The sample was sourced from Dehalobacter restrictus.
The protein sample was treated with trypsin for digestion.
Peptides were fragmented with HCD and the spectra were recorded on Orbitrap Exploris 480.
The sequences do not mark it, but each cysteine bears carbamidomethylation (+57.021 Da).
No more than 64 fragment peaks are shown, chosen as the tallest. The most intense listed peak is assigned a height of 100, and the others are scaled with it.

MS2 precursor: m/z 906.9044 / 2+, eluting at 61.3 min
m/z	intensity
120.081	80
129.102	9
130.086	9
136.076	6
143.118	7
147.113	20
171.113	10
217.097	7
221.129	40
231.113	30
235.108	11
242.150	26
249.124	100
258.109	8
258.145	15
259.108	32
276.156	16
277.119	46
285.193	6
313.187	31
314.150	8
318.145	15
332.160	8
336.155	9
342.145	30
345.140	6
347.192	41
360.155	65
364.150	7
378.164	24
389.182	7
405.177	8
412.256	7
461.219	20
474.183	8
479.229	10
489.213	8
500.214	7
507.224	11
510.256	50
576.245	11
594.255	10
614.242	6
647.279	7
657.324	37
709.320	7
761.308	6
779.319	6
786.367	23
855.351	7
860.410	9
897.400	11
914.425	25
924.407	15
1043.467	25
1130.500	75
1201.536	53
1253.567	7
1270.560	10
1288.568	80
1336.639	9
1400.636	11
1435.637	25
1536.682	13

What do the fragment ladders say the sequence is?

A precursor at m/z 906.9044 with charge 2+ means a neutral mass of 1811.794 Da.

From a start of water plus a proton (19.018), the y ions read from the C-terminal end:
y1 147.113: +128.095 = K
y2 276.156: +129.043 = E
y3 347.192: +71.036 = A
y4 510.256: +163.064 = Y
y5 657.324: +147.068 = F
y6 786.367: +129.043 = E
y7 914.425: +128.058 = Q
y8 1043.467: +129.042 = E
y9 1130.500: +87.033 = S
y10 1201.536: +71.036 = A
y11 1288.568: +87.032 = S
y12 1435.637: +147.069 = F
y13 1536.682: +101.045 = T
From the last y ion up to MH+: 276.12 = a mass that would fit E + F

b series, reading in from the N-terminus, initial value a proton (1.007):
b2 277.119: +276.112 = a mass that would fit E + F
b3 378.164: +101.045 = T

Sequence with mass gaps: {276.112}TFSASEQEFYAEK.

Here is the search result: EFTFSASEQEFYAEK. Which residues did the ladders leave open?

The gap of 276.112 is EF, calculated 276.111.
Its calculated mass is 1811.789 Da, and the precursor gives 1811.794.

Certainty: 0.99
Fragment matches: 120.081 = Imm-F | 129.102 = y(1)-H2O | 130.086 = y(1)-NH3 | 136.076 = Imm-Y | 147.113 = y(1) | 217.097 = int. FS-H2O | 235.108 = int. FS | 249.124 = a(2) | 258.109 = int. EQ | 258.145 = y(2)-H2O | 259.108 = b(2)-H2O | 276.156 = y(2) | 277.119 = b(2) | 318.145 = int. TFS-H2O | 336.155 = int. TFS | 345.140 = int. SEQ | 347.192 = y(3) | 360.155 = b(3)-H2O | 364.150 = int. YAE | 378.164 = b(3) | 405.177 = int. QEF | 474.183 = int. SEQE | 507.224 = b(4)-H2O | 510.256 = y(4) | 594.255 = b(5)-H2O | 657.324 = y(5) | 709.320 = y(12)-H2O²⁺ | 786.367 = y(6) | 897.400 = y(7)-NH3 | 914.425 = y(7) | 1043.467 = y(8) | 1130.500 = y(9) | 1201.536 = y(10) | 1270.560 = y(11)-H2O | 1288.568 = y(11) | 1435.637 = y(12) | 1536.682 = y(13)
Further peaks fit a co-eluting peptide: AVAAVFDTISQAM[Oxidation]ASGEK, 2+, precursor 906.45. Ions: 171.113 = b(2) | 242.150 = b(3) | 313.187 = b(4) | 412.256 = b(5) | 924.407 = y(9) | 1253.567 = y(12) | 1400.636 = y(13)